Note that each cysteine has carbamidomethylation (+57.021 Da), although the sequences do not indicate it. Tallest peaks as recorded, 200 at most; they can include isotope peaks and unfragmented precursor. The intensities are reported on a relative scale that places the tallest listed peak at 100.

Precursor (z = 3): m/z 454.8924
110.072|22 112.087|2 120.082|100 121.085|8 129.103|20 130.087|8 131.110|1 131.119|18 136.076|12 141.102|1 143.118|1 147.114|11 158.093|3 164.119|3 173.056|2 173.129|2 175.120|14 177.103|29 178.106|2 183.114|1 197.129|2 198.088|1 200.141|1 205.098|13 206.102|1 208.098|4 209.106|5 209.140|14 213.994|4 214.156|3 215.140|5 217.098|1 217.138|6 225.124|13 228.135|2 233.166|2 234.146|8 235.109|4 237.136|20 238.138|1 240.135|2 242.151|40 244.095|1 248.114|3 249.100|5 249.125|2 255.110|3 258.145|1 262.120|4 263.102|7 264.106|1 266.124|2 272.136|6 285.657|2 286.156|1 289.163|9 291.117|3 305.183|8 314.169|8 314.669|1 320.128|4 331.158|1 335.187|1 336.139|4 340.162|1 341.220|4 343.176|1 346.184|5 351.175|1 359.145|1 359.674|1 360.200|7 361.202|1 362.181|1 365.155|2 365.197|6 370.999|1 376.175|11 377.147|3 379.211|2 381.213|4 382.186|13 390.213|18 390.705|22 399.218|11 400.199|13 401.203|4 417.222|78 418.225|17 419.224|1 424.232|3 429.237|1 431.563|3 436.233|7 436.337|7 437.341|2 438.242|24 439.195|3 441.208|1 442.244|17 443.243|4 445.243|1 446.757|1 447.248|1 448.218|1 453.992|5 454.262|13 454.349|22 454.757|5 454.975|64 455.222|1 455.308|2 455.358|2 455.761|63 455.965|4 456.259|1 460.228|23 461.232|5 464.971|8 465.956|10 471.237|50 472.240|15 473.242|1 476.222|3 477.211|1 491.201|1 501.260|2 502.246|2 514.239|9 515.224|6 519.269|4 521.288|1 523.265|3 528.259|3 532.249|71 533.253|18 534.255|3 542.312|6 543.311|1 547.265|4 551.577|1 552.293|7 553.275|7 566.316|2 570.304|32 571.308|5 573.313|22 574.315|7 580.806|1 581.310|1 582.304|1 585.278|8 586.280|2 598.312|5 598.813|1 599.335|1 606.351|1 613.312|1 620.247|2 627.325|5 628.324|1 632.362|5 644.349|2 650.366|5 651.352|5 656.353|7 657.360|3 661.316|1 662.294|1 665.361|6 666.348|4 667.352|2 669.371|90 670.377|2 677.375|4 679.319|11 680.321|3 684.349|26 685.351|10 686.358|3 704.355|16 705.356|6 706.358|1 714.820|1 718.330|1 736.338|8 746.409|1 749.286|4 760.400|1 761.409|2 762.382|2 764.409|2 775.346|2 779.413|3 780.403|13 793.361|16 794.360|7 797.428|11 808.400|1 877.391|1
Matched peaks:
  175.12 y_1
  289.16 y_2
  360.20 y_3
  417.22 y_4
  532.25 y_5
  679.32 y_6
  340.16 y_6^2
  736.34 y_7
  793.36 y_8
  237.14 b_2
  400.20 b_3
  471.24 b_4
  570.30 b_5
  285.66 b_5^2
  627.33 b_6
  314.17 b_6^2
  684.35 b_7
  158.09 y_1-17
  272.14 y_2-17
  343.18 y_3-17
  514.24 y_5-18
  515.22 y_5-17
  662.29 y_6-17
  331.16 y_6-18^2
  718.33 y_7-18
  775.35 y_8-18
  382.19 b_3-18
  552.29 b_5-18
  209.14 a_2
  443.24 a_4
  542.31 a_5
  599.34 a_6
  656.35 a_7
  173.06 internal DG
  177.10 internal GF-28
  205.10 internal GF
  228.14 internal AVG
  235.11 internal YA
  244.10 internal DGA
  262.12 internal GGF
  263.10 internal FD
  377.15 internal GGFD
  110.07 imm(H)
  112.09 imm(R-17)
  120.08 imm(F)
  136.08 imm(Y)
  121.09 imm(F) isotope
  178.11 internal GF-28 isotope
  206.10 internal GF isotope
  238.14 b_2 isotope
  264.11 internal FD isotope
  286.16 b_5^2 isotope
  314.67 b_6^2 isotope
  361.20 y_3 isotope
  401.20 b_3 isotope
  418.23 y_4 isotope
  472.24 b_4 isotope
  473.24 b_4 2nd isotope
  533.25 y_5 isotope
  534.26 y_5 2nd isotope
  543.31 a_5 isotope
  571.31 b_5 isotope
  628.32 b_6 isotope
  657.36 a_7 isotope
  680.32 y_6 isotope
  685.35 b_7 isotope
  686.36 b_7 2nd isotope
  794.36 y_8 isotope
Possible identities:
1) HVYAVGGFDGANR (99%)
Calculated mass: 1361.6476 Da | Precursor mass error: +5.7 ppm | Matched intensity: 47% | Bond coverage: 11 of 12 | Protein: Kelch-like protein 10 (KLHL10, Q6JEL2) | Position in protein: 481-493 | Taxon: Homo sapiens | Order not shown by the fragments: H1-V2

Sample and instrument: Species: Homo sapiens. Frag. method: HCD.